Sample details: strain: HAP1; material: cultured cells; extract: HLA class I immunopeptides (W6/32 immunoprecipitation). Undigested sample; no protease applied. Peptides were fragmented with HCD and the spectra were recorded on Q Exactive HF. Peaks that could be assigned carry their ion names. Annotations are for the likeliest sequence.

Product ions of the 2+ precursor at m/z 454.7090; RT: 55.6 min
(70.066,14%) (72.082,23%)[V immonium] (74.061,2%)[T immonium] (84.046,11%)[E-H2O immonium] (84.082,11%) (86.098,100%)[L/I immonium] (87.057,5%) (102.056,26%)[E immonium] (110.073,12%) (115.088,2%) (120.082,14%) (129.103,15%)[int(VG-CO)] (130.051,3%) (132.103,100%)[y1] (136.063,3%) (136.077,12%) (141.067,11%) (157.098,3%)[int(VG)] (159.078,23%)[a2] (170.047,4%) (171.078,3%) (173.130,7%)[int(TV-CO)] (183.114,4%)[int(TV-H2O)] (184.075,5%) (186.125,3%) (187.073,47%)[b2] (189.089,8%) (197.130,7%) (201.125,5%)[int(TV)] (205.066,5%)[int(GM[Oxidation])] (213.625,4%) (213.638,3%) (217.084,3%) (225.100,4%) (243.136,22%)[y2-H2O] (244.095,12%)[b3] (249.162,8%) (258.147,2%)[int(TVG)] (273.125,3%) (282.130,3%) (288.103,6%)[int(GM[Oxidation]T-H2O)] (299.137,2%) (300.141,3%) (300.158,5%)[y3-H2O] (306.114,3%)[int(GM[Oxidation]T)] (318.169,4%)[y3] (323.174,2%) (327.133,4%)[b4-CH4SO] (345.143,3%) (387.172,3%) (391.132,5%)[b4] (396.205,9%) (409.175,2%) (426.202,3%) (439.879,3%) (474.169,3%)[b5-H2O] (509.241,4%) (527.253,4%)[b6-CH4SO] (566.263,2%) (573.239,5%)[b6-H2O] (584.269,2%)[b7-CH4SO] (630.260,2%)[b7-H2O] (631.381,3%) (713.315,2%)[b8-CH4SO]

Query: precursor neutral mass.
With 1.00728 as the proton mass, (m/z − 1.00728) × 2 = 907.403 Da.

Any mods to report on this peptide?
Yes. Modification list: oxidation on M4.

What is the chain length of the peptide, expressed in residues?
The peptide is 9 residues long.

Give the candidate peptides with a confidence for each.
GEGM[Oxidation]TVGEL
Assignment confidence: 99%
Alternative assignments: none

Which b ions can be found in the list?
b2, b3 and b4.

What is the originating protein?
Modulator of apoptosis 1 (MOAP1, Q96BY2), residues 112 to 120.